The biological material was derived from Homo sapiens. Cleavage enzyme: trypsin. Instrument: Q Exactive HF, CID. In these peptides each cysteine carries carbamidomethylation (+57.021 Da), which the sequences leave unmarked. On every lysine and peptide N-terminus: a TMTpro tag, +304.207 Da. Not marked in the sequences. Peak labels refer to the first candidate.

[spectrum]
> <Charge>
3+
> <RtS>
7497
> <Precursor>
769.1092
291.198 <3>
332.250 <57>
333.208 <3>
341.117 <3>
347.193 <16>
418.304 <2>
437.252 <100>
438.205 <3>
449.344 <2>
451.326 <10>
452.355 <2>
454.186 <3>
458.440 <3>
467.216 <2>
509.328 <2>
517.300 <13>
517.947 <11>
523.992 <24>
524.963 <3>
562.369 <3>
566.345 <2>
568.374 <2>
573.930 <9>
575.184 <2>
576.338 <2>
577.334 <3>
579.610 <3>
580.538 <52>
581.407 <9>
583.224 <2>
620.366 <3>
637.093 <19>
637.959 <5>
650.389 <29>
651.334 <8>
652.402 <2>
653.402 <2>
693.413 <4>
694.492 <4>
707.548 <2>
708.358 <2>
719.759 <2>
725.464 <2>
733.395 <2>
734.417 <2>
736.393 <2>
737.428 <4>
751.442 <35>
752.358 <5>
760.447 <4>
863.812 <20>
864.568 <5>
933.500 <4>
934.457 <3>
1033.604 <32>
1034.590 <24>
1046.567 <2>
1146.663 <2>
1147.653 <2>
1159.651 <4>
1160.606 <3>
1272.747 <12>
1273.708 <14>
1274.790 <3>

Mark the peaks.
- 451.326: y1 +K
- 1033.604: y6
- 517.300: y6^2+
- 1146.663: y7 +L
- 751.442: y10^2+ +ELL
- 418.304: b1 +L
- 620.366: b3 +SD
- 933.500: b6 +PSE
- 1046.567: b7 +L
- 1159.651: b8 +L
- 1272.747: b9 +L
- 562.369: y2-H2O
- 1034.590: y6 M+1
- 1147.653: y7 M+1

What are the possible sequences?
LSDPSELLLPDQIEK (confident)

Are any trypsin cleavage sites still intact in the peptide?
No missed sites.

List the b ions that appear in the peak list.
b1, b3, b6, b7, b8 and b9.

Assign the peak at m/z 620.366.
The identity of the m/z 620.366 peak is b3: the first 3 residues (LSD), charge 1+.

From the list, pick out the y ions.
y1, y6, y7 and y10.